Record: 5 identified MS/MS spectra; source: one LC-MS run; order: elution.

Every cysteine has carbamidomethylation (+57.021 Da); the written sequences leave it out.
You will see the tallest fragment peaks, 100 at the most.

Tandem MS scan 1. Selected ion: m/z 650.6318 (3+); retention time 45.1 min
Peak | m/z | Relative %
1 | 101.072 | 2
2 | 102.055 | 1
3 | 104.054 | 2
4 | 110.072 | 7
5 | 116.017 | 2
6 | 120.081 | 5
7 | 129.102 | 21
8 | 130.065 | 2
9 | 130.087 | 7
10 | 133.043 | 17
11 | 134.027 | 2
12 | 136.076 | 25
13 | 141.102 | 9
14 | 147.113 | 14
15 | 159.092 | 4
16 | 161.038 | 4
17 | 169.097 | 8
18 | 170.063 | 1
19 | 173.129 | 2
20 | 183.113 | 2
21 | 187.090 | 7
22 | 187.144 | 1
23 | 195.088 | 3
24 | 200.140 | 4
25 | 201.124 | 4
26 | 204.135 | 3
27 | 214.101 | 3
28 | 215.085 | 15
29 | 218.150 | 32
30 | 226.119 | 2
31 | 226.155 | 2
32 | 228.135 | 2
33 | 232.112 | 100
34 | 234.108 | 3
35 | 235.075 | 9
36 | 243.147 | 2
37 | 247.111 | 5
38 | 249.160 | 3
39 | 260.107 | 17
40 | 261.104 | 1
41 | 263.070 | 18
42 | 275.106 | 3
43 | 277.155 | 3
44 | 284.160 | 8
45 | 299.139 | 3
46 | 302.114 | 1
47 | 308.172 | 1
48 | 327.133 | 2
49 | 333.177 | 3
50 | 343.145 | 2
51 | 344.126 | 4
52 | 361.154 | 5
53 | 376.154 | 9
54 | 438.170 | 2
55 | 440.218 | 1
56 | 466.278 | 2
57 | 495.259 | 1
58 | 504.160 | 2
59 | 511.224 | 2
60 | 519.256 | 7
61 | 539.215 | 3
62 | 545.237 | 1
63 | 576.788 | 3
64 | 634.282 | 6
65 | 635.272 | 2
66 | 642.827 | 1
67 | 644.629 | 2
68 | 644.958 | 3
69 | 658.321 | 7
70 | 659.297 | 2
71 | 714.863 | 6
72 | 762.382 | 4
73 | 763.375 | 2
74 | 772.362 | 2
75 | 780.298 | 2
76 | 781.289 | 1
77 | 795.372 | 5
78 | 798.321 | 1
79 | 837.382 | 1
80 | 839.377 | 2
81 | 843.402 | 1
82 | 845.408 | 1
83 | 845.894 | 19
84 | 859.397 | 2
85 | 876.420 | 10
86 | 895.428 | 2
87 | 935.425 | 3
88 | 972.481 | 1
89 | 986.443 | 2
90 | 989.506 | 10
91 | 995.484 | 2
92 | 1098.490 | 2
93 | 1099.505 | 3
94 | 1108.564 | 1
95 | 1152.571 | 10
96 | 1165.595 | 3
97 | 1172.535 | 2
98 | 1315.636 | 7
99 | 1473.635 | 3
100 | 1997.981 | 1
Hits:
* CVTCIYYLNKDWDAK at M+1	strong
Calculated mass: 1947.8859 Da | Protein match: Egl nine homolog 1 (EGLN1, Q9GZT9) | Protein positions: 323-337 | Residues the ladder does not order: C1-V2, I5-Y6
Marked peaks: {"y1-H2O": 129.102, "y1-NH3": 130.087, "a1": 133.043, "Imm-Y": 136.076, "y1": 147.113, "Imm-W": 159.092, "y2-H2O": 200.140, "y2-NH3": 201.124, "y2": 218.150, "internal LN": 228.135, "a2": 232.112, "internal NK": 243.147, "internal IY-CO": 249.160, "b2": 260.107, "internal IY": 277.155, "internal YY-CO": 299.139, "internal DW": 302.114, "internal YY": 327.133, "y3": 333.177, "b3-H2O": 343.145, "b3": 361.154, "internal IYY": 440.218, "y8 2+": 495.259, "y4": 519.256, "internal KDWD": 545.237, "y9 2+": 576.788, "y5": 634.282, "precursor-NH3 3+": 644.629, "precursor-NH3 3+ isotope": 644.958, "y11 2+": 714.863, "y6": 762.382, "y13 2+": 845.408, "y7-NH3": 859.397, "y7": 876.420, "y8-NH3": 972.481, "y8": 989.506, "y9": 1152.571}

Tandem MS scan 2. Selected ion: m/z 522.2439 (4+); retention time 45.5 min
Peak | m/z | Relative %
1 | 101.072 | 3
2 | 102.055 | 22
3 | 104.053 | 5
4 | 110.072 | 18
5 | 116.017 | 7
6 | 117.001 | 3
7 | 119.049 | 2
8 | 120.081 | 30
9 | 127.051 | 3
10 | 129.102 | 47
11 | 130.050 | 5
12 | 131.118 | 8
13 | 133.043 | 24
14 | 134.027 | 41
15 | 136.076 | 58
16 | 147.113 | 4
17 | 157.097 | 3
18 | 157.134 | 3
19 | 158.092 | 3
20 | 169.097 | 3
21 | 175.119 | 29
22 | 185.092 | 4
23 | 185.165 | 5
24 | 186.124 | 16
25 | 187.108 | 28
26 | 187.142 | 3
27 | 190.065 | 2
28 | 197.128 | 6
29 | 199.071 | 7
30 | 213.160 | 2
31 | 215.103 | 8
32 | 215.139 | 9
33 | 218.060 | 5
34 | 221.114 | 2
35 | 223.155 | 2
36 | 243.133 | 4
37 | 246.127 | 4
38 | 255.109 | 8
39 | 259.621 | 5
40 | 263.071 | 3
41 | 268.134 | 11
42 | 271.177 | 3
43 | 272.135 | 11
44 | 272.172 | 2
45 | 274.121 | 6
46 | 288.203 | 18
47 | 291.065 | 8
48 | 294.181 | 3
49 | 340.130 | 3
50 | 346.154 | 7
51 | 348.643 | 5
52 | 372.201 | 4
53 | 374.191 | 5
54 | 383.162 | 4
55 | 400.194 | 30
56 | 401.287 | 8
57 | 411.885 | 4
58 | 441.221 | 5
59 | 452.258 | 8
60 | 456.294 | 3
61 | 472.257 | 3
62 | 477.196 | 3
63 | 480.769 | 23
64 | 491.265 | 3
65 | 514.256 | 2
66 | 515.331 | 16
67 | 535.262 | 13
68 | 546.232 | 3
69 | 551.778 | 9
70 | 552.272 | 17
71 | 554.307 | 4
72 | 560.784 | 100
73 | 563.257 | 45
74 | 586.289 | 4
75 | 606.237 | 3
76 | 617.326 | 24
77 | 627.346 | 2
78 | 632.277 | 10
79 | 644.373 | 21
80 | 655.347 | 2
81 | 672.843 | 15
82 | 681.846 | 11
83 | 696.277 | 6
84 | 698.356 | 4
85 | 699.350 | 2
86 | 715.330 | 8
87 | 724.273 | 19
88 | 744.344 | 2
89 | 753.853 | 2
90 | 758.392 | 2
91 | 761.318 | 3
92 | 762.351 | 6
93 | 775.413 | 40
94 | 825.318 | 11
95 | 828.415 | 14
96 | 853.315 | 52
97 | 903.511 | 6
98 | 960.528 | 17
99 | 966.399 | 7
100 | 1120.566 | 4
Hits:
* DRQ(deam)YCELCGKMENLLR	very strong
Calculated mass: 2084.9442 Da | Protein match: Egl nine homolog 1 (EGLN1, Q9GZT9) | Protein positions: 17-32 | Residues the ladder does not order: D1-R2, Q3-C5
Marked peaks: {"Imm-E": 102.055, "Imm-M": 104.053, "Imm-C(cam)": 133.043, "Imm-Y": 136.076, "y1-NH3": 158.092, "y1": 175.119, "internal GK": 186.124, "internal CG-CO": 190.065, "internal EL-CO": 215.139, "internal CG": 218.060, "internal EL": 243.133, "internal LC-CO": 246.127, "b2-NH3": 255.109, "y2-NH3": 271.177, "b2": 272.135, "internal LC": 274.121, "y2": 288.203, "internal CGK": 346.154, "y9 3+": 374.191, "y3": 401.287, "y10 3+": 411.885, "y7 2+": 452.258, "y8-NH3 2+": 472.257, "internal CGKM": 477.196, "y8 2+": 480.769, "y4": 515.331, "b4-H2O": 546.232, "y9-H2O 2+": 551.778, "y9-NH3 2+": 552.272, "y9 2+": 560.784, "y10 2+": 617.326, "y5-NH3": 627.346, "y5": 644.373, "y11-H2O 2+": 672.843, "y11 2+": 681.846, "a5": 696.277, "b5": 724.273, "y6-NH3": 758.392, "y6": 775.413, "a6": 825.318, "b6": 853.315, "y7": 903.511, "y8": 960.528, "b7": 966.399, "y9": 1120.566}

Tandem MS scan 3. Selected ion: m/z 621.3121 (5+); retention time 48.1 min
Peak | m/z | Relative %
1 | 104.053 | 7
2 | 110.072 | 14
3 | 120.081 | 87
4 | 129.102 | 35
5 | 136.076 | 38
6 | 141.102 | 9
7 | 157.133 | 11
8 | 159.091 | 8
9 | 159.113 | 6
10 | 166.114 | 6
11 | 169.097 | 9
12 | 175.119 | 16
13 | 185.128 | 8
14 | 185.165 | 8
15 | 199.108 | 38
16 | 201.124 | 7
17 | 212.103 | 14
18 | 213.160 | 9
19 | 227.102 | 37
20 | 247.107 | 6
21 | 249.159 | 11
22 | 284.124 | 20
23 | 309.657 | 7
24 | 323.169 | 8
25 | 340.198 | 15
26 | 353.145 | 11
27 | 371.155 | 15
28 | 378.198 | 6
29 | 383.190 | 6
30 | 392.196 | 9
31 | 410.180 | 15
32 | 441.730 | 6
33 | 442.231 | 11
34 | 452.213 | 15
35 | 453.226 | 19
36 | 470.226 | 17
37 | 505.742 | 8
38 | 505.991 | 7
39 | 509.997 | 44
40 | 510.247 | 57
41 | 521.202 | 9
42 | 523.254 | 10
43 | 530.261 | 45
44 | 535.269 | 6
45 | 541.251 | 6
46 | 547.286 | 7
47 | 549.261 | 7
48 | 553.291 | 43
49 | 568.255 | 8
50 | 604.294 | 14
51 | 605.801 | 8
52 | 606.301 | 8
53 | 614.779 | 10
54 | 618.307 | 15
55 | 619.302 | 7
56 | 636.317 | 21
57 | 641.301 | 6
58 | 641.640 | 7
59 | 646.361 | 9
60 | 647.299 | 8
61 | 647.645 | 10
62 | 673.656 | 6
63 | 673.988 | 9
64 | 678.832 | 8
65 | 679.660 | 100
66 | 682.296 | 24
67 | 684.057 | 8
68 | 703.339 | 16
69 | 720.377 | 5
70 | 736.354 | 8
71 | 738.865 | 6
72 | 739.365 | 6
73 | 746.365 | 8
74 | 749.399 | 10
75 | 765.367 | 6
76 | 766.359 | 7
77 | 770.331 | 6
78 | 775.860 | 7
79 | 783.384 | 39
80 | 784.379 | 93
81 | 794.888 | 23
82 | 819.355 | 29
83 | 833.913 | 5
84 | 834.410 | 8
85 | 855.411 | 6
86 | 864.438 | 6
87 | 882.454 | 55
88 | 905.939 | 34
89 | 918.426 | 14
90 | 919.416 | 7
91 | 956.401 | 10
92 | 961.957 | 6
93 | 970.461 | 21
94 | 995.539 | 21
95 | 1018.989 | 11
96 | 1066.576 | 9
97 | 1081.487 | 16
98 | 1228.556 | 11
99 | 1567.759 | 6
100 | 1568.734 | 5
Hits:
* KFMQTFVLAPEGSVPNKFYVHNDMFR	very strong
Calculated mass: 3101.5256 Da | Protein match: Ras GTPase-activating protein-binding protein 2 (G3BP2, Q9UN86) | Protein positions: 107-132 | Residues the ladder does not order: K1-Q4, G12-S13, P15-N16, M24-F25
Marked peaks: {"Imm-M": 104.053, "Imm-H": 110.072, "Imm-F": 120.081, "Imm-Y": 136.076, "internal AP-CO": 141.102, "internal LA-CO": 157.133, "internal AP": 169.097, "y1": 175.119, "internal LA": 185.128, "internal VL-CO": 185.165, "internal PE-CO": 199.108, "internal PN": 212.103, "internal VL": 213.160, "internal PE": 227.102, "internal PEG": 284.124, "b5-H2O 2+": 309.657, "internal PNK": 340.198, "internal PEGS": 371.155, "b6-H2O 2+": 383.190, "b6 2+": 392.196, "y6 2+": 410.180, "b7 2+": 441.730, "y3": 453.226, "internal PEGSV": 470.226, "y12 3+": 523.254, "b4": 535.269, "y8 2+": 541.251, "y4": 568.255, "y15 3+": 604.294, "y9 2+": 614.779, "b5-H2O": 618.307, "b5": 636.317, "y10 2+": 678.832, "y17 3+": 679.660, "y5": 682.296, "y18 3+": 703.339, "internal PNKFYV": 749.399, "b6-NH3": 766.359, "y12-NH3 2+": 775.860, "b6": 783.384, "y12 2+": 784.379, "y6": 819.355, "y13 2+": 833.913, "y13 2+ isotope": 834.410, "b7-H2O": 864.438, "b7": 882.454, "y15 2+": 905.939, "y7": 918.426, "y16 2+": 970.461, "b8": 995.539, "y17 2+": 1018.989, "b9": 1066.576, "y8": 1081.487, "y9": 1228.556, "y12": 1567.759}

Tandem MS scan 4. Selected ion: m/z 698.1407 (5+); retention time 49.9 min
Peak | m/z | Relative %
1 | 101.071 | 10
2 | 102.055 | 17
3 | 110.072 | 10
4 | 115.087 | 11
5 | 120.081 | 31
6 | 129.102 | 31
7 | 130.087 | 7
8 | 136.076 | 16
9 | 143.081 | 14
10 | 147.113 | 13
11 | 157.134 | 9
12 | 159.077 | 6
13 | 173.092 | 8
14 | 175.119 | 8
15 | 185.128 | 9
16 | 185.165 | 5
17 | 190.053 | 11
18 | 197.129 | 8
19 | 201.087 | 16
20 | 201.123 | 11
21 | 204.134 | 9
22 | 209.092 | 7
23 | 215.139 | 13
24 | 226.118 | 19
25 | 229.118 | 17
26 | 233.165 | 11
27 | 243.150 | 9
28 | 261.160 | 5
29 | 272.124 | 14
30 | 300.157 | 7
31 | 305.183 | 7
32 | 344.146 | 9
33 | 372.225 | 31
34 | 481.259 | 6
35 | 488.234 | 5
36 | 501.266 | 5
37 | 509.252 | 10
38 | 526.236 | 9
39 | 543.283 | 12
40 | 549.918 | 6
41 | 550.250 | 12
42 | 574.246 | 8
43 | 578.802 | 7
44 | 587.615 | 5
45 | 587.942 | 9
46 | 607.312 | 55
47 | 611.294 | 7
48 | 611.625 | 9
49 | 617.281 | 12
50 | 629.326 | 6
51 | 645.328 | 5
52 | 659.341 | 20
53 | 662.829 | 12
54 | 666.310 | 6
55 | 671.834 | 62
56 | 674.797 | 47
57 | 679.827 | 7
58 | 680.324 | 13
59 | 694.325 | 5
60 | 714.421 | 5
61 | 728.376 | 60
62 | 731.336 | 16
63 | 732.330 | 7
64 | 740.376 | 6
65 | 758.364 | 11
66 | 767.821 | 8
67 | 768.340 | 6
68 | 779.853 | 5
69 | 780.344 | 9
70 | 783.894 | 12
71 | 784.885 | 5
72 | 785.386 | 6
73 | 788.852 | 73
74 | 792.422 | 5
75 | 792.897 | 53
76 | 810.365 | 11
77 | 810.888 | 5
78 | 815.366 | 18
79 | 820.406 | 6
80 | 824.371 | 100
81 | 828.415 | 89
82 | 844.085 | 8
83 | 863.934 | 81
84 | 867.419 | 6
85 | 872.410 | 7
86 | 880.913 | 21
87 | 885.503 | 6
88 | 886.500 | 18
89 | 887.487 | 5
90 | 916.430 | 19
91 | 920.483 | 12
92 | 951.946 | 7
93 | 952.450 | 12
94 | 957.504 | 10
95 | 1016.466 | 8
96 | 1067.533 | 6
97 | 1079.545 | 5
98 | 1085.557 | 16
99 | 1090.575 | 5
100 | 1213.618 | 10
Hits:
* NKSEDSTKDDIDLDALAAEIEGAGAAKEQEPQK	very strong
Calculated mass: 3485.6645 Da | Protein match: Eukaryotic translation initiation factor 5B (EIF5B, O60841) | Protein positions: 7-39 | Residues the ladder does not order: N1-D5, S6-I11, G24-A25, A26-K27, P31-Q32
Marked peaks: {"Imm-Q": 101.071, "Imm-E": 102.055, "internal AA-CO": 115.087, "y1-H2O": 129.102, "y1-NH3": 130.087, "internal AA": 143.081, "y1": 147.113, "internal AL-CO": 157.134, "internal AE-CO": 173.092, "internal AL": 185.128, "internal AE": 201.087, "internal DI-CO": 201.123, "b2-NH3": 226.118, "internal DI": 229.118, "internal AAE": 272.124, "internal LDA": 300.157, "internal DDI": 344.146, "y3": 372.225, "y4": 501.266, "b14 3+": 526.236, "y10 2+": 543.283, "b15 3+": 549.918, "b5": 574.246, "y11 2+": 578.802, "b16 3+": 587.615, "y12 2+": 607.312, "b17 3+": 611.294, "b17 3+ isotope": 611.625, "b11 2+": 617.281, "y5": 629.326, "y13-H2O 2+": 662.829, "y13 2+": 671.834, "b12 2+": 674.797, "y14 2+": 728.376, "b13 2+": 731.336, "y6": 758.364, "b14-H2O 2+": 779.853, "b14-NH3 2+": 780.344, "y15-H2O 2+": 783.894, "b14 2+": 788.852, "y15 2+": 792.897, "b15-H2O 2+": 815.366, "b15 2+": 824.371, "y16 2+": 828.415, "y17 2+": 863.934, "b8-H2O": 872.410, "b16 2+": 880.913, "b17 2+": 916.430, "y18 2+": 920.483, "b18 2+": 951.946, "b18 2+ isotope": 952.450, "y8": 957.504, "b19 2+": 1016.466, "y10": 1085.557, "y12": 1213.618}

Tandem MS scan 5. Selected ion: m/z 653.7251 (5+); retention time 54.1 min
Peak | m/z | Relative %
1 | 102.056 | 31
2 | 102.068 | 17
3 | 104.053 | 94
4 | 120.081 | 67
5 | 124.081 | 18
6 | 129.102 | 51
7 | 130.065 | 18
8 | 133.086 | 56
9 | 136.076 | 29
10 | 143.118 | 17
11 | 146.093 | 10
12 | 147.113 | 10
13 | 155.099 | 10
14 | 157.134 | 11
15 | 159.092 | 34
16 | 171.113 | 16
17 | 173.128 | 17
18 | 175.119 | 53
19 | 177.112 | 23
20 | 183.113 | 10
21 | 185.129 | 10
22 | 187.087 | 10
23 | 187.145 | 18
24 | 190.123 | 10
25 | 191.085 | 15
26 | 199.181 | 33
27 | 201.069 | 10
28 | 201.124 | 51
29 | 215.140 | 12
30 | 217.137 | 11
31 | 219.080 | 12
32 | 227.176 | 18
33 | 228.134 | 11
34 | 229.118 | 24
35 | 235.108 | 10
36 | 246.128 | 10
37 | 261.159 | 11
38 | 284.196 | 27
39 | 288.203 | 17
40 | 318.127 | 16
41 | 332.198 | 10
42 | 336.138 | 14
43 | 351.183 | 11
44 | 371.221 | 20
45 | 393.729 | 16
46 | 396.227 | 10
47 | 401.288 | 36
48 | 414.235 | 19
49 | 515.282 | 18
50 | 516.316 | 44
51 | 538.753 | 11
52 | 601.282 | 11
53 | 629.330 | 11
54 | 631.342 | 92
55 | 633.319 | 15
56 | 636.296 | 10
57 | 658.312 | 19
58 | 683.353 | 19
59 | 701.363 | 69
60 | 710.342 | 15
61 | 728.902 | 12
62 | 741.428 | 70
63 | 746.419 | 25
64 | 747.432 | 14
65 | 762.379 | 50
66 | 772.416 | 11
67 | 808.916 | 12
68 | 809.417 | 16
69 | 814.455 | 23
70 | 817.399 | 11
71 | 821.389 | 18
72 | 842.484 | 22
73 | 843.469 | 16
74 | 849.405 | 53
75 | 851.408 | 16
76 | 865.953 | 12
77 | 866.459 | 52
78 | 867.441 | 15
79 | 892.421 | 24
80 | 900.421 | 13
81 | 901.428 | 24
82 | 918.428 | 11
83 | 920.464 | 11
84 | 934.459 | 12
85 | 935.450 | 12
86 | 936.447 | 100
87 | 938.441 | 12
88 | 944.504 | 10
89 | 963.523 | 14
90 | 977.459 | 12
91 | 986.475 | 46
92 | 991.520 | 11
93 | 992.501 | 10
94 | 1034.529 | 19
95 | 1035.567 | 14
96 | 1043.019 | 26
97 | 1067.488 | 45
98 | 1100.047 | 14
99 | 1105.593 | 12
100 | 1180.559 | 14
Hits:
* GDKITWIEGKEPGCETIGLLMSSMDDLIR	very strong
Calculated mass: 3263.5876 Da | Protein match: Egl nine homolog 1 (EGLN1, Q9GZT9) | Protein positions: 253-281 | Residues the ladder does not order: G1-I4, E8-E11, P12-T16, I17-G18
Marked peaks: {"Imm-E": 102.056, "Imm-M": 104.053, "internal IG-CO": 143.118, "Imm-W": 159.092, "internal IG": 171.113, "y1": 175.119, "internal IT-CO": 187.145, "internal MS-CO": 191.085, "internal LL-CO": 199.181, "internal MS-H2O": 201.069, "internal DL-CO": 201.124, "internal IT": 215.140, "internal MS": 219.080, "internal LL": 227.176, "internal DL": 229.118, "internal IGL": 284.196, "y2": 288.203, "b6 2+": 351.183, "b4-H2O": 396.227, "y3": 401.288, "b4": 414.235, "b5": 515.282, "y4": 516.316, "b16 3+": 601.282, "b11 2+": 629.330, "y5": 631.342, "b6-H2O": 683.353, "b6": 701.363, "y6": 762.379, "b7": 814.455, "y7": 849.405, "b16-H2O 2+": 892.421, "b16 2+": 901.428, "y8-H2O": 918.428, "y8": 936.447, "b18 2+": 986.475, "b19 2+": 1043.019, "y9": 1067.488, "y10": 1180.559}

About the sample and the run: Species sampled: Homo sapiens. Sample conditions: strain: HEK293T; medium: DMEM with 10% fetal calf serum and 2 mM glutamine; method: Q Exactive, HCD, label-free. Proteolytic enzyme: trypsin. Fragmentation used: HCD.